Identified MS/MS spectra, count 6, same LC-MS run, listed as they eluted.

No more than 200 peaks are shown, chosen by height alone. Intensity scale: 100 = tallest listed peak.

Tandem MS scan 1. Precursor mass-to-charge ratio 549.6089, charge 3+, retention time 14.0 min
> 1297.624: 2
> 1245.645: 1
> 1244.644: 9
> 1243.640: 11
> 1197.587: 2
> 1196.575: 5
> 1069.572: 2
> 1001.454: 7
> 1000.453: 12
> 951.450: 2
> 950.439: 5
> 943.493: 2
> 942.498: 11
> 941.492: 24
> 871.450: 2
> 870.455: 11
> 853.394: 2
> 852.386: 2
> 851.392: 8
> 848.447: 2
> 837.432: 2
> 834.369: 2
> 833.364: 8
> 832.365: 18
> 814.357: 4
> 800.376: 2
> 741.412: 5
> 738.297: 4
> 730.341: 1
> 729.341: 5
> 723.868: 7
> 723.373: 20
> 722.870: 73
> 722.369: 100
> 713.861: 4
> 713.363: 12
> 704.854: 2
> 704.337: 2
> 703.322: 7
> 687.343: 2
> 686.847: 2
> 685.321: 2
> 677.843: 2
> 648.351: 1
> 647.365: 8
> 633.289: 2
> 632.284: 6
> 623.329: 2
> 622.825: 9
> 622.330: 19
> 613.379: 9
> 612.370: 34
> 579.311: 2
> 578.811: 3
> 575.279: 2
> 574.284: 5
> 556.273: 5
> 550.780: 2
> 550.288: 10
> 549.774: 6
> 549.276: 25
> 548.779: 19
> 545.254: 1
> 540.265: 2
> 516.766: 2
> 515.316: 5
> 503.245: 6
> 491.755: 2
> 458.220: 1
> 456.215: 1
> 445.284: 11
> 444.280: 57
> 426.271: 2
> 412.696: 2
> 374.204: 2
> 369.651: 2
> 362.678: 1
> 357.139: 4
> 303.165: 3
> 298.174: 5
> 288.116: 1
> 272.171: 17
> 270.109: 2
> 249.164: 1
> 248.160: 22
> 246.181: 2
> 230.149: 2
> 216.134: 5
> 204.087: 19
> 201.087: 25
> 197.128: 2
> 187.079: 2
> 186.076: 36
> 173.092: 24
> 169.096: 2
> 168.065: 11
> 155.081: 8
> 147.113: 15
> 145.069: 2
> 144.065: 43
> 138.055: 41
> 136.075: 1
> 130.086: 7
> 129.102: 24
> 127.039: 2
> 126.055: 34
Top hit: AESSKAEEPAPVTK with O-linked sugar of composition HexNAc1 (+203.079 Da); the site is not settled (highly likely)
Peak annotations: 147.113 y1, 248.160 y2, 444.280 y4, 515.316 y5, 612.370 y6, 741.412 y7, 870.455 y8, 941.492 y9, 1069.572 y10, 578.811 y11 2+, 1243.640 y12, 622.330 y12 2+, 686.847 y13 2+, 201.087 b2, 288.116 b3, 503.245 b5, 574.284 b6, 703.322 b7, 832.365 b8, 1000.453 b10, 1196.575 b12, 1297.624 b13, 129.102 y1-H2O, 130.086 y1-NH3, 230.149 y2-H2O, 426.271 y4-H2O, 298.174 y6-NH3 2+, 677.843 y13-H2O 2+, 270.109 b3-H2O, 357.139 b4-H2O, 556.273 b6-H2O, 685.321 b7-H2O, 814.357 b8-H2O, 456.215 b9-H2O 2+, 173.092 a2, 138.055 ox HexNAc fragment, 144.065 ox HexNAc fragment, 168.065 ox HexNAc-2H2O, 186.076 ox HexNAc-H2O, 204.087 ox HexNAc, 722.369 Y0 2+, 169.096 int. PA, 197.128 int. PV, 216.134 int. SK, 303.165 int. SSK, 374.204 int. SSKA, 458.220 int. KAEE, 145.069 ox HexNAc fragment iso1, 187.079 ox HexNAc-H2O iso1, 249.164 y2 iso1, 445.284 y4 iso1, 579.311 y11 2+ iso1, 613.379 y6 iso1, 687.343 y13 2+ iso1, 722.870 Y0 2+ iso1, 723.373 Y0 2+ iso2, 723.868 Y0 2+ iso3, 833.364 b8 iso1, 834.369 b8 iso2, 942.498 y9 iso1, 1001.454 b10 iso1, 1197.587 b12 iso1, 1244.644 y12 iso1, 1245.645 y12 iso2

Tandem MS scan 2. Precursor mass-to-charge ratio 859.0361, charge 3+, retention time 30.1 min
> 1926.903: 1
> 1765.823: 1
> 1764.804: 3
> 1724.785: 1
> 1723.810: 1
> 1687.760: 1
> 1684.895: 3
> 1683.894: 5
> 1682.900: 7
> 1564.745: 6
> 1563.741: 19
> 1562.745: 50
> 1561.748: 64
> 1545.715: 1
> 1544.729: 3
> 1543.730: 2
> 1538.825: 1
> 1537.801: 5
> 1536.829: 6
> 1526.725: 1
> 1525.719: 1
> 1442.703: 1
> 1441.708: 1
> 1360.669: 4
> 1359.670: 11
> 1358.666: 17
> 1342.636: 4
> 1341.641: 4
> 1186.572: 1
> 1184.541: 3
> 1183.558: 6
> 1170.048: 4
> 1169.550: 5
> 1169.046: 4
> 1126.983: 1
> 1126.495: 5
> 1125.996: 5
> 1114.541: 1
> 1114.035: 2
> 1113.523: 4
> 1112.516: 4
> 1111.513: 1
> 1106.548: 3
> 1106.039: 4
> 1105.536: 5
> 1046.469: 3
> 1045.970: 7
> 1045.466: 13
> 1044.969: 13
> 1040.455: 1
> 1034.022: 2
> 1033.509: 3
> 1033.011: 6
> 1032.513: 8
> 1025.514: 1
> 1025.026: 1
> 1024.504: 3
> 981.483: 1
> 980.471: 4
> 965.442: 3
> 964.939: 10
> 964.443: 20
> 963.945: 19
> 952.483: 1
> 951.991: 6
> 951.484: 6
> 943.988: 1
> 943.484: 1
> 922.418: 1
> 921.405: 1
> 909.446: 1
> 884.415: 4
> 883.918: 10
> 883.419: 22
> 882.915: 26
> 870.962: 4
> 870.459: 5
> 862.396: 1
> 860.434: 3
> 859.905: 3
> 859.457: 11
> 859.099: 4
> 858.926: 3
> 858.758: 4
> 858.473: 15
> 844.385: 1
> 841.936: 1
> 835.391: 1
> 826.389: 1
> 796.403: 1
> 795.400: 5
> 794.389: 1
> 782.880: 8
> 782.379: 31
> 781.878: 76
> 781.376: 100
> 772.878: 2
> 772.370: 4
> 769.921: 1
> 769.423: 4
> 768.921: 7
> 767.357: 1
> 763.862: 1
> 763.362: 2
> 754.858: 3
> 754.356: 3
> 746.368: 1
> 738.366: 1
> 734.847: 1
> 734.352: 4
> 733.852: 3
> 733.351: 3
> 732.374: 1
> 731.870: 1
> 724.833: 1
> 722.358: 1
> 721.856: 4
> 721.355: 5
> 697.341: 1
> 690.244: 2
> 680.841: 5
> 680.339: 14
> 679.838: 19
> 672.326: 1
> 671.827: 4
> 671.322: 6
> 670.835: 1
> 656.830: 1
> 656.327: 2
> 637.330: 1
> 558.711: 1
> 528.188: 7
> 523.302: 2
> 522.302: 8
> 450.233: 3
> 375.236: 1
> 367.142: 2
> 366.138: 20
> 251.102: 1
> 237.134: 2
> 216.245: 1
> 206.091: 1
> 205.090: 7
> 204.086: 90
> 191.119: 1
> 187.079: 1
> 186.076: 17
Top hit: SYKAN(HexNAc2Hex5)GTDFSIR (highly likely)
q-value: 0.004
Peak annotations: 522.302 y4, 637.330 y5, 738.366 y6, 795.400 y7, 909.446 y8, 980.471 y9, 251.102 b2, 450.233 b4, 1184.541 b11, 721.355 y6-NH3, 186.076 ox HexNAc-H2O, 204.086 ox HexNAc, 366.138 ox HexHexNAc, 528.188 ox Hex2HexNAc, 679.838 Y0 2+, 781.376 Y1 2+, 882.915 Y2 2+, 963.945 Y3 2+, 1044.969 Y4 2+, 1125.996 Y5 2+, 1358.666 Y0, 1561.748 Y1, 1764.804 Y2, 1926.903 Y3, 187.079 ox HexNAc-H2O iso1, 205.090 ox HexNAc iso1, 206.091 ox HexNAc iso2, 367.142 ox HexHexNAc iso1, 523.302 y4 iso1, 680.339 Y0 2+ iso1, 680.841 Y0 2+ iso2, 722.358 y6-NH3 iso1, 781.878 Y1 2+ iso1, 782.379 Y1 2+ iso2, 782.880 Y1 2+ iso3, 796.403 y7 iso1, 883.419 Y2 2+ iso1, 883.918 Y2 2+ iso2, 884.415 Y2 2+ iso3, 964.443 Y3 2+ iso1, 964.939 Y3 2+ iso2, 965.442 Y3 2+ iso3, 981.483 y9 iso1, 1045.466 Y4 2+ iso1, 1045.970 Y4 2+ iso2, 1046.469 Y4 2+ iso3, 1126.495 Y5 2+ iso1, 1359.670 Y0 iso1, 1360.669 Y0 iso2, 1562.745 Y1 iso1, 1563.741 Y1 iso2, 1564.745 Y1 iso3

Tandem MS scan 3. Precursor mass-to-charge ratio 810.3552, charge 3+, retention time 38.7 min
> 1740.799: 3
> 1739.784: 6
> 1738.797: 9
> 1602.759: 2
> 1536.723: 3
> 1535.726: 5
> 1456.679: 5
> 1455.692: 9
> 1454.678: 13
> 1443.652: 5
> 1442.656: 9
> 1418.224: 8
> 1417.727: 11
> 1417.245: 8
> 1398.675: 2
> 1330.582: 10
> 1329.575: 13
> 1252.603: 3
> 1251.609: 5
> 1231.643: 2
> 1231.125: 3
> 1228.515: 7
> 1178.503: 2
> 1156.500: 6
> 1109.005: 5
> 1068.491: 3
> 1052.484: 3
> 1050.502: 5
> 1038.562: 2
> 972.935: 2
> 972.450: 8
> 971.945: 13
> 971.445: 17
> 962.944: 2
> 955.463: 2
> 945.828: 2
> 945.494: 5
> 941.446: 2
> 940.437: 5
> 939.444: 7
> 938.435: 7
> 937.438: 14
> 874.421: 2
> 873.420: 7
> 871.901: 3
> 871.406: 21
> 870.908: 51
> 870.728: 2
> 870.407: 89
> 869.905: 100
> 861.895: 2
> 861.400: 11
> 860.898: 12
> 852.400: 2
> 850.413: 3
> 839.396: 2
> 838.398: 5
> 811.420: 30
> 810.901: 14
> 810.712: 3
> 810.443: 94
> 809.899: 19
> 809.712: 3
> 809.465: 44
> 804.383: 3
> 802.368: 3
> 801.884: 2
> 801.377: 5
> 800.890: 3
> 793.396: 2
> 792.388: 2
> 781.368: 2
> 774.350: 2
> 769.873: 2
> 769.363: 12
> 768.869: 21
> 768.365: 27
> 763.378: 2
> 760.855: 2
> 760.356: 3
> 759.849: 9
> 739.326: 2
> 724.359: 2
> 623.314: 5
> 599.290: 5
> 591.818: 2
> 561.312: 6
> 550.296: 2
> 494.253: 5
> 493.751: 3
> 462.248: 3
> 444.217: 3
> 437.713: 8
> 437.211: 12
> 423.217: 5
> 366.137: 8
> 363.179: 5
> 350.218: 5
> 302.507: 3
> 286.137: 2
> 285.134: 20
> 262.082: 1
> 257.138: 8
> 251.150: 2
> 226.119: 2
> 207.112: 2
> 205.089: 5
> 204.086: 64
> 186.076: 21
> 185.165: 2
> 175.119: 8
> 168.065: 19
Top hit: HFSN(HexNAc2Hex3)ISSSDVVGMR as its M+1 isotope (highly likely)
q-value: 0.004
Peak annotations: 175.119 y1, 363.179 y3, 462.248 y4, 561.312 y5, 763.378 y7, 850.413 y8, 937.438 y9, 1251.609 y12, 1398.675 y13, 285.134 b2, 599.290 b5, 257.138 a2, 168.065 ox HexNAc-2H2O, 186.076 ox HexNAc-H2O, 204.086 ox HexNAc, 366.137 ox HexHexNAc, 768.365 Y0 2+, 869.905 Y1 2+, 971.445 Y2 2+, 1052.484 Y3 2+, 1535.726 Y0, 1738.797 Y1, 205.089 ox HexNAc iso1, 286.137 b2 iso1, 768.869 Y0 2+ iso1, 769.363 Y0 2+ iso2, 870.407 Y1 2+ iso1, 870.908 Y1 2+ iso2, 871.406 Y1 2+ iso3, 938.435 y9 iso1, 939.444 y9 iso2, 971.945 Y2 2+ iso1, 972.450 Y2 2+ iso2, 1252.603 y12 iso1, 1536.723 Y0 iso1

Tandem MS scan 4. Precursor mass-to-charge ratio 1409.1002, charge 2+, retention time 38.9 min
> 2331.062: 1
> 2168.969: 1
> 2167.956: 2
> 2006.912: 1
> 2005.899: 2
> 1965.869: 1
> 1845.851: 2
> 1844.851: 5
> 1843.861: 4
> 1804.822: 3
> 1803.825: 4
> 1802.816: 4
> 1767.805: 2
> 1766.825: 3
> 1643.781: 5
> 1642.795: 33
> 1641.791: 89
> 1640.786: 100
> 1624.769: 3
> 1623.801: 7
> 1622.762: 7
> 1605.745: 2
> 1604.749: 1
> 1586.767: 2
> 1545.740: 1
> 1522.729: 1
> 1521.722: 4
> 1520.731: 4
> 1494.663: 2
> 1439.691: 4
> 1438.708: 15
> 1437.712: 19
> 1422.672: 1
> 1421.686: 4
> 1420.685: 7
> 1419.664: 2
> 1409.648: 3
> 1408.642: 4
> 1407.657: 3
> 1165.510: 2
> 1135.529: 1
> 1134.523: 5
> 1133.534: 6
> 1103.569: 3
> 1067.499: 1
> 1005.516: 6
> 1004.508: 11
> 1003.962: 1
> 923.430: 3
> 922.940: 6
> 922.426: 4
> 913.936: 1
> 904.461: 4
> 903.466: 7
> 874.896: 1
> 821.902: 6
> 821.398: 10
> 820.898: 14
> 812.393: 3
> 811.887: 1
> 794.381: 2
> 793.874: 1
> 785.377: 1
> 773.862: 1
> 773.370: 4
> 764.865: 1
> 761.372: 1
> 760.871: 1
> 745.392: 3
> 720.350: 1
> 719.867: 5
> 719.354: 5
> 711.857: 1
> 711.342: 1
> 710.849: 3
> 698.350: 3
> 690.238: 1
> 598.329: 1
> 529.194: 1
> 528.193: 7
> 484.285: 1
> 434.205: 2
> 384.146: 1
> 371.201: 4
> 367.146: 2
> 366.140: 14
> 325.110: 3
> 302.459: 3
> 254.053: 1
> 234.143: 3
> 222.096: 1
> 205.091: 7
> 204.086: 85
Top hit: GYN(HexNAc2Hex6)VTGTFNIHSK as its M+1 isotope (highly likely)
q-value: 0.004
Peak annotations: 234.143 y2, 371.201 y3, 598.329 y5, 745.392 y6, 903.466 y8, 1004.508 y9, 1103.569 y10, 434.205 b4, 204.086 ox HexNAc, 366.140 ox HexHexNAc, 528.193 ox Hex2HexNAc, 719.354 Y0 2+, 820.898 Y1 2+, 922.426 Y2 2+, 1165.510 Y5 2+, 1437.712 Y0, 1640.786 Y1, 1843.861 Y2, 2005.899 Y3, 2167.956 Y4, 205.091 ox HexNAc iso1, 367.146 ox HexHexNAc iso1, 529.194 ox Hex2HexNAc iso1, 821.398 Y1 2+ iso1, 821.902 Y1 2+ iso2, 904.461 y8 iso1, 1005.516 y9 iso1, 1438.708 Y0 iso1, 1641.791 Y1 iso1, 1642.795 Y1 iso2, 1844.851 Y2 iso1, 1845.851 Y2 iso2, 2006.912 Y3 iso1, 2168.969 Y4 iso1

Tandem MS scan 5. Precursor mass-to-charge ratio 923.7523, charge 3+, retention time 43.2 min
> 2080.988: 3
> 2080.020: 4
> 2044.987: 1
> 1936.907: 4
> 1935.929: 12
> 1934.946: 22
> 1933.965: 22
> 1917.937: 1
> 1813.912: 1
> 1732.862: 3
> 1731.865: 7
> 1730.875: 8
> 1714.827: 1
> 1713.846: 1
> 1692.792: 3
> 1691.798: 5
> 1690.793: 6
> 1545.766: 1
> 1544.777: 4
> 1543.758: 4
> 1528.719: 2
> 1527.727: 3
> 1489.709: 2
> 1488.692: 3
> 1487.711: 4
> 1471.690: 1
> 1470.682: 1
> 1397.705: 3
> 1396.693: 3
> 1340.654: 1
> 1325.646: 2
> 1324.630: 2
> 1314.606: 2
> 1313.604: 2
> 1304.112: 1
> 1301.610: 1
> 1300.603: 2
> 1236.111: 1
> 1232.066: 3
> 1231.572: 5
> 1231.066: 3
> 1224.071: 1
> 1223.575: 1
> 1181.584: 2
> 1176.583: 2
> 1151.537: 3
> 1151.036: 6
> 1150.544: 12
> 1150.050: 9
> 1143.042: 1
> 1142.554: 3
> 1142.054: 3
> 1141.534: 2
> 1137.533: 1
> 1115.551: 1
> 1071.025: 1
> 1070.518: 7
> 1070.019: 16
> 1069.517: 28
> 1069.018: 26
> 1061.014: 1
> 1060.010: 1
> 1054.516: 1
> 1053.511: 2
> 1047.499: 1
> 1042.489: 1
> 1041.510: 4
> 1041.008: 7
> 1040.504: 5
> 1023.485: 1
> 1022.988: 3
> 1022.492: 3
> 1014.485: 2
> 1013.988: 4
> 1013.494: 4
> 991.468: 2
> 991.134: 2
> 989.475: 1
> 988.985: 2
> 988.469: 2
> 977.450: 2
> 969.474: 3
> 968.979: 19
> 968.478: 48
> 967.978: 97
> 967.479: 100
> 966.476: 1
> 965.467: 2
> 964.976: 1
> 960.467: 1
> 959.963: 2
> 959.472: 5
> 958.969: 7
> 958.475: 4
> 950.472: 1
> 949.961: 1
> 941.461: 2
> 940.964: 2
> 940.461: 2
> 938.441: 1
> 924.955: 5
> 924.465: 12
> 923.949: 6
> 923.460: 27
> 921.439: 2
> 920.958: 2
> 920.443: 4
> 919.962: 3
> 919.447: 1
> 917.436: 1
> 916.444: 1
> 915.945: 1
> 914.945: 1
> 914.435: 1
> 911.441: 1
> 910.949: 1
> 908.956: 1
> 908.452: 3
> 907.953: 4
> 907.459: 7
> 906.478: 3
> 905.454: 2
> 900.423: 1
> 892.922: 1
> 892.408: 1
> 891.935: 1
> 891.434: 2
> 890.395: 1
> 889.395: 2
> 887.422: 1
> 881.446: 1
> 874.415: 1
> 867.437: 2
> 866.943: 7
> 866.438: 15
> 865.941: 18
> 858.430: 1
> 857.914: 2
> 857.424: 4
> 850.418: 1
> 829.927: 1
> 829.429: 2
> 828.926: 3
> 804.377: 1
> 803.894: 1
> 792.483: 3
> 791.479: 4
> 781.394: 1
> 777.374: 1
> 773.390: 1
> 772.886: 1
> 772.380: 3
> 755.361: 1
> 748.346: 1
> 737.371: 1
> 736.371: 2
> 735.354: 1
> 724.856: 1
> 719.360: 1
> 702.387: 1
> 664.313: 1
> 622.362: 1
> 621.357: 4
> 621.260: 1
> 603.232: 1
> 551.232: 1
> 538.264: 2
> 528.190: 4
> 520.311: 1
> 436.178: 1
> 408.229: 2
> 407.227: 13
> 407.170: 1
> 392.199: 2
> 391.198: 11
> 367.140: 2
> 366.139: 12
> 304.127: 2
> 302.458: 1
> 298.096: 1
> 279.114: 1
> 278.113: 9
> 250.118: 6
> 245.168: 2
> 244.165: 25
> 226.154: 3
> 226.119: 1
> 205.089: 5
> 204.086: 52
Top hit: NYIFSQKN(HexNAc2Hex3Fuc1)DTIYPK (highly likely)
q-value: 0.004
Peak annotations: 244.165 y2, 407.227 y3, 621.357 y5, 278.113 b2, 391.198 b3, 538.264 b4, 1487.711 b12, 226.154 y2-H2O, 1176.583 y10-NH3, 1470.682 b12-NH3, 250.118 a2, 204.086 ox HexNAc, 366.139 ox HexHexNAc, 528.190 ox Hex2HexNAc, 865.941 Y0 2+, 967.479 Y1 2+, 1040.504 Y1+Fuc 2+, 1069.018 Y2 2+, 1142.054 Y2+Fuc 2+, 1150.050 Y3 2+, 1231.066 Y4 2+, 1730.875 Y0, 2080.020 Y1+Fuc, 205.089 ox HexNAc iso1, 245.168 y2 iso1, 279.114 b2 iso1, 367.140 ox HexHexNAc iso1, 392.199 b3 iso1, 408.229 y3 iso1, 622.362 y5 iso1, 866.438 Y0 2+ iso1, 866.943 Y0 2+ iso2, 867.437 Y0 2+ iso3, 967.978 Y1 2+ iso1, 968.478 Y1 2+ iso2, 968.979 Y1 2+ iso3, 1041.008 Y1+Fuc 2+ iso1, 1041.510 Y1+Fuc 2+ iso2, 1069.517 Y2 2+ iso1, 1070.019 Y2 2+ iso2, 1070.518 Y2 2+ iso3, 1142.554 Y2+Fuc 2+ iso1, 1150.544 Y3 2+ iso1, 1151.036 Y3 2+ iso2, 1151.537 Y3 2+ iso3, 1231.572 Y4 2+ iso1, 1232.066 Y4 2+ iso2, 1471.690 b12-NH3 iso1, 1731.865 Y0 iso1, 1732.862 Y0 iso2

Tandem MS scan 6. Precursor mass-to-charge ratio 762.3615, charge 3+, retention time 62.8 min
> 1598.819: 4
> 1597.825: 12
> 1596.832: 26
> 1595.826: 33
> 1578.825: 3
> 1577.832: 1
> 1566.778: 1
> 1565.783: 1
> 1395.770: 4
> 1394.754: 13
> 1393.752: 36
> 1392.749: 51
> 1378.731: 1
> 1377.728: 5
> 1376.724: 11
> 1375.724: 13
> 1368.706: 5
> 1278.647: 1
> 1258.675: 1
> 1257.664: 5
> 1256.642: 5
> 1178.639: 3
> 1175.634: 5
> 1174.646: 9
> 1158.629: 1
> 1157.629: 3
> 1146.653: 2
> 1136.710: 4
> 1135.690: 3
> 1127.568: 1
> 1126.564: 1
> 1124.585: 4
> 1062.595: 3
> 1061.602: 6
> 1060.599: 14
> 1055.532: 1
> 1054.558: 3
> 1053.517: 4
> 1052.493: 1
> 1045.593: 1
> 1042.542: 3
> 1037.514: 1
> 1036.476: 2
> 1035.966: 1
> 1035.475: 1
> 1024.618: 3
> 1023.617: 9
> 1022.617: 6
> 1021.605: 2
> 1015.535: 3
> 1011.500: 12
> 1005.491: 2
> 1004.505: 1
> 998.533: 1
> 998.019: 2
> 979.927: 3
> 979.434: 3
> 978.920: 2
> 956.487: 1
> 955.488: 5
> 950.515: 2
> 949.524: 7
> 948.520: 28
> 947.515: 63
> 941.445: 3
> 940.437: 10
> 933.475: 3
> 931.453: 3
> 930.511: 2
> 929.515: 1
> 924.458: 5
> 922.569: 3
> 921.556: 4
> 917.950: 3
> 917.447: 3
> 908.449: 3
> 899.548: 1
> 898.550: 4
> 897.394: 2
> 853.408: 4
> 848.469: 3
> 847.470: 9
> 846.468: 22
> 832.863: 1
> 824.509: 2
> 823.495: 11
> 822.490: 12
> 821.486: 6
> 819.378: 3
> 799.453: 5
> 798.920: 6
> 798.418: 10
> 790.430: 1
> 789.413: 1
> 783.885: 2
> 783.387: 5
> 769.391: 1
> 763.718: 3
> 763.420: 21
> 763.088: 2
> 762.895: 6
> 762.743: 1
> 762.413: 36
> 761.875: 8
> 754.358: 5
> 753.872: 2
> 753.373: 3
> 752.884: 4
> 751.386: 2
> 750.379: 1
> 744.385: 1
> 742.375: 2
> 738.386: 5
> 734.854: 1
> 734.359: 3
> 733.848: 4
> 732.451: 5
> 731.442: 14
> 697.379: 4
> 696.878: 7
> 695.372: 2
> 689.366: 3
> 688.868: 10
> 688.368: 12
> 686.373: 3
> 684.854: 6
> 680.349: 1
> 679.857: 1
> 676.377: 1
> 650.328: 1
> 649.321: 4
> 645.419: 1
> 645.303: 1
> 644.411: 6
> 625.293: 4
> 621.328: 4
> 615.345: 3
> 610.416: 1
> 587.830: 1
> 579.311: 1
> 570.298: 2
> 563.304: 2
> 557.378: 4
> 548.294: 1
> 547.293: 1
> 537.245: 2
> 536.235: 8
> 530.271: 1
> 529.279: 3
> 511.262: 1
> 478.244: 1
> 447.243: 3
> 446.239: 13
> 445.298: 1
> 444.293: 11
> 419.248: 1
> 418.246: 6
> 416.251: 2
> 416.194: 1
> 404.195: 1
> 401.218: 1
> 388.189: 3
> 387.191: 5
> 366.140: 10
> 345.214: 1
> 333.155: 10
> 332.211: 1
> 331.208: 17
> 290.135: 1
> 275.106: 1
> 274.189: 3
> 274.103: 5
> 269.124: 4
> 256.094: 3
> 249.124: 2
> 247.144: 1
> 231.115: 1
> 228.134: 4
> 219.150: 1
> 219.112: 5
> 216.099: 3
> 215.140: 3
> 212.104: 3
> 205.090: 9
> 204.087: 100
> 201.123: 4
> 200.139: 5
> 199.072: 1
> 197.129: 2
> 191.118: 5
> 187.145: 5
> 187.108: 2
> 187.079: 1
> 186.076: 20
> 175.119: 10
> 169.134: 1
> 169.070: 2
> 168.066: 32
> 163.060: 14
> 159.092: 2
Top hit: FAN(HexNAc2Hex3)ITDSSIIGVR (highly likely)
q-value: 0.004
Peak annotations: 175.119 y1, 274.189 y2, 331.208 y3, 444.293 y4, 557.378 y5, 644.411 y6, 731.442 y7, 846.468 y8, 947.515 y9, 1060.599 y10, 1174.646 y11, 219.112 b2, 333.155 b3, 446.239 b4, 529.279 b5-H2O, 931.453 b9-H2O, 191.118 a2, 418.246 a4, 168.066 ox HexNAc-2H2O, 186.076 ox HexNAc-H2O, 204.087 ox HexNAc, 366.140 ox HexHexNAc, 696.878 Y0 2+, 798.418 Y1 2+, 1392.749 Y0, 1595.826 Y1, 187.145 int. IT-CO, 197.129 int. IT-H2O, 200.139 int. NI-CO, 201.123 int. SI, 215.140 int. IT, 228.134 int. NI, 169.070 ox HexNAc-2H2O iso1, 187.079 ox HexNAc-H2O iso1, 205.090 ox HexNAc iso1, 332.211 y3 iso1, 419.248 a4 iso1, 445.298 y4 iso1, 447.243 b4 iso1, 645.419 y6 iso1, 697.379 Y0 2+ iso1, 732.451 y7 iso1, 798.920 Y1 2+ iso1, 847.470 y8 iso1, 848.469 y8 iso2, 948.520 y9 iso1, 949.524 y9 iso2, 1061.602 y10 iso1, 1393.752 Y0 iso1, 1394.754 Y0 iso2, 1596.832 Y1 iso1, 1597.825 Y1 iso2, 1598.819 Y1 iso3

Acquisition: Source species: Nasonia vitripennis. Digestion enzyme: trypsin. The instrument was Q Exactive HF.